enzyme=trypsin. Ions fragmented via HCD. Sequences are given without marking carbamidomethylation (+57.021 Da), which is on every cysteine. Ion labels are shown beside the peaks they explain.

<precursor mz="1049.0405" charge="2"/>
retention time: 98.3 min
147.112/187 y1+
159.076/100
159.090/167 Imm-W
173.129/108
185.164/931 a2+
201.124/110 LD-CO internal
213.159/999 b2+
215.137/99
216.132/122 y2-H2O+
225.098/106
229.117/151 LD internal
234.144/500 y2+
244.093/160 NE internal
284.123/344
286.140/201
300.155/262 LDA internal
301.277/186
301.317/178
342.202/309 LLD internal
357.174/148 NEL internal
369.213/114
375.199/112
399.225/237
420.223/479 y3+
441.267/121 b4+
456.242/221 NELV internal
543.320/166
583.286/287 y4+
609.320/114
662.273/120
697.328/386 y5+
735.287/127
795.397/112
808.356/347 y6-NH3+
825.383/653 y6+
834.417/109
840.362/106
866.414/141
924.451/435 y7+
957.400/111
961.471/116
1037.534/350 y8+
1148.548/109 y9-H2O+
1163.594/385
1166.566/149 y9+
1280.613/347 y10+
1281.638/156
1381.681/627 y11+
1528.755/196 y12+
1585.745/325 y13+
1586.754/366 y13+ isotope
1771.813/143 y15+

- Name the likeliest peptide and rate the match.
    VLLDAGFTNELVQNYWSK | 0.99